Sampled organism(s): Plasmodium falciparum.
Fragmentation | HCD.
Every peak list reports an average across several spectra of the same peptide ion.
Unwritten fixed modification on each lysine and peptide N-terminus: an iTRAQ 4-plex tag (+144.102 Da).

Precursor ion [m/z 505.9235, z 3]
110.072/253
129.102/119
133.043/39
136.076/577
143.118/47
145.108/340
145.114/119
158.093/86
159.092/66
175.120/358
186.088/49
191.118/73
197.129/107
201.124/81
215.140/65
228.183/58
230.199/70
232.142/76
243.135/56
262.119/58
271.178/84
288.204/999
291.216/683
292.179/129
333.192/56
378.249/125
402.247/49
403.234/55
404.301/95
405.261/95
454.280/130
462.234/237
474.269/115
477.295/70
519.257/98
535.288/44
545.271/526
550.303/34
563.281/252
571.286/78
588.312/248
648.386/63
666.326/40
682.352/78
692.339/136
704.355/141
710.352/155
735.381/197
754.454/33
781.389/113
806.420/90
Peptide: STETFAFNADIR (almost certain, 99%)
Elemental formula: C64[13C]3H102N17[15N]O22 | Monoisotopic mass: 1514.7487 Da | Bonds covered: 11 of 11
Fragment ions: intact tag 145.108 | y(1)-NH3 158.093 | y(1) 175.120 | internal NA 186.088 | b(1) 232.142 | internal FN 262.119 | y(2)-NH3 271.178 | y(2) 288.204 | b(2) 333.192 | y(3) 403.234 | b(3) 462.234 | y(4) 474.269 | y(9)-NH3²⁺ 519.257 | a(4) 535.288 | b(4)-H2O 545.271 | b(4) 563.281 | y(5)-NH3 571.286 | y(5) 588.312 | a(5) 682.352 | b(5)-H2O 692.339 | b(5) 710.352 | y(6) 735.381 | b(6) 781.389 | y(7) 806.420